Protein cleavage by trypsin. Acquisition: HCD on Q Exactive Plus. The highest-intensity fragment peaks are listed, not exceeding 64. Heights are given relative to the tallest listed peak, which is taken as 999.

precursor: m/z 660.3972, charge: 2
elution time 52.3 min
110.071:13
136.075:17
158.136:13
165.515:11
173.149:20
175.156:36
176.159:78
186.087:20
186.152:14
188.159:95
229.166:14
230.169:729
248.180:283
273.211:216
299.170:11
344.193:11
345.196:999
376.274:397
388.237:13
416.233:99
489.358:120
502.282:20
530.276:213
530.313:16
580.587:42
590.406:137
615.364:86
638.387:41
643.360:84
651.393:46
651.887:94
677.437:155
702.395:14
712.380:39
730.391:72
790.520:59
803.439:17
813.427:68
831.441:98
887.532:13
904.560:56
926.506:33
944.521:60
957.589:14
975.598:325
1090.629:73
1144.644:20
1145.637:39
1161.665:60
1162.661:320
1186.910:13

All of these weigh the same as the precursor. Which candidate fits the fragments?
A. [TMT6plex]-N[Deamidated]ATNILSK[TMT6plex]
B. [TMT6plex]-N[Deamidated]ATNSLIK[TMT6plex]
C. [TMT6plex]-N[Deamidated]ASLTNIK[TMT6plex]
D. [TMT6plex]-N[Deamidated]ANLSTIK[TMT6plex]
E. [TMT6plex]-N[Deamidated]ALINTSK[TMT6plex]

Candidate D, [TMT6plex]-N[Deamidated]ANLSTIK[TMT6plex]. In terms of matched b and y ions, the counts are 6 for A, 8 for B, 8 for C, 14 for D and 6 for E.

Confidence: very high
Ion assignments: 186.087 [internal-AN]; 230.169 [whole tag]; 299.170 [internal-ANL]; 345.196 [b1]; 376.274 [y1]; 388.237 [a2]; 416.233 [b2]; 489.358 [y2]; 502.282 [a3]; 530.276 [b3]; 590.406 [y3]; 615.364 [a4]; 643.360 [b4]; 651.393 [parent-H2O++]; 651.887 [parent-NH3++]; 677.437 [y4]; 702.395 [a5]; 712.380 [b5-H2O]; 730.391 [b5]; 790.520 [y5]; 803.439 [a6]; 813.427 [b6-H2O]; 831.441 [b6]; 887.532 [y6-NH3]; 904.560 [y6]; 926.506 [b7-H2O]; 944.521 [b7]; 957.589 [y7-H2O]; 975.598 [y7]